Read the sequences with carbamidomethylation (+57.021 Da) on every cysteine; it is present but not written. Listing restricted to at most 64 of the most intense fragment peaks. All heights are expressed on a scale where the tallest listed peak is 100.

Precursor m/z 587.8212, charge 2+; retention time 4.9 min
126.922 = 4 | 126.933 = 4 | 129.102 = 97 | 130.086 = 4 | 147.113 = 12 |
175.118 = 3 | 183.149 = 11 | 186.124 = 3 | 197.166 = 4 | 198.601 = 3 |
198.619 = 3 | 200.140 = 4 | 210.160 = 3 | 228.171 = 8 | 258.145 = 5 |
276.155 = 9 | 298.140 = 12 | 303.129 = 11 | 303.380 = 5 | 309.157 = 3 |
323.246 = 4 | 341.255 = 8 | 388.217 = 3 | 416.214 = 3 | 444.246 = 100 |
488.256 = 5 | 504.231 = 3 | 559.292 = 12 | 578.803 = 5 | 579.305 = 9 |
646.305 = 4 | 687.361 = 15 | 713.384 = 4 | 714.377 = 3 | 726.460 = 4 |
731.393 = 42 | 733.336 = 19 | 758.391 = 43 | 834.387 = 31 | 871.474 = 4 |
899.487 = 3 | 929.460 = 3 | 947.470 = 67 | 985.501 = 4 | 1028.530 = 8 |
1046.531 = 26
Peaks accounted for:
y4+	444.246
y1-H2O+	129.102
y9+	947.470
b7+	731.393
y8+	834.387
y10+	1046.531
y7+	733.336
y1+	147.113
int. PAE	298.140
y2+	276.155
prec-NH3++	579.305
b3+	341.255
b10+	1028.530
b2+	228.171
y2-H2O+	258.145
y1-NH3+	130.086
b7-H2O+	713.384
y6+	646.305
b3-H2O+	323.246
y9-H2O+	929.460
b9+	899.487
b2-H2O+	210.160
Proposed peptides:
1) KVLTSSDPAEK, probability 99%
Mods: none
Molecular formula: C50H87N13O19
Error: +3.2 ppm
Intensity explained: 75%
Backbone bonds with an ion: 8 of 10
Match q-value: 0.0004
Termini: one end was not made by the enzyme
Residues the ladder does not order: S6-D7, P8-A9

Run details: Proteins were subjected to digestion with trypsin. Method used for fragmentation: HCD.